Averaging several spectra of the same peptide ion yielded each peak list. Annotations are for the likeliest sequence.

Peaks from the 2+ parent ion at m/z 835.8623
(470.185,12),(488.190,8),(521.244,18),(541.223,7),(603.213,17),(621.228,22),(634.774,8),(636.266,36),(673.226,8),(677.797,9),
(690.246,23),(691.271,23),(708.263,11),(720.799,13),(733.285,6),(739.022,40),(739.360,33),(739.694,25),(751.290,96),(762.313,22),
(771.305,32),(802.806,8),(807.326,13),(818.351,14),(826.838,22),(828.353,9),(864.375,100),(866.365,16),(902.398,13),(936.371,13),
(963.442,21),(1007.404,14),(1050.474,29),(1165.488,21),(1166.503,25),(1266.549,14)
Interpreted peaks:
  488.19 b5-H2O
  521.24 y4
  603.21 b6-H2O
  621.23 b6
  636.27 y5
  690.25 b7-H2O
  708.26 b7
  720.80 y13 2+
  733.29 y6-H2O
  751.29 y6
  762.31 y14-H2O 2+
  807.33 b8
  826.84 parent-H2O 2+
  864.38 y7
  902.40 b9-H2O
  963.44 y8
  1050.47 y9
  1165.49 y10
  1166.50 y10 iso1
  1266.55 y11
Proposed sequence: ETSSTDSVIDDMQSR
Confidence: firm, 99%
Modifications: none; Elemental formula: C64H107N19O31S; Explained intensity: 66%; Cleavages seen: 9 of 14; Order not fixed by the main ion series: E1-T2, M12-R15

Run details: The sample derives from Zea mays. Fragmented by CID.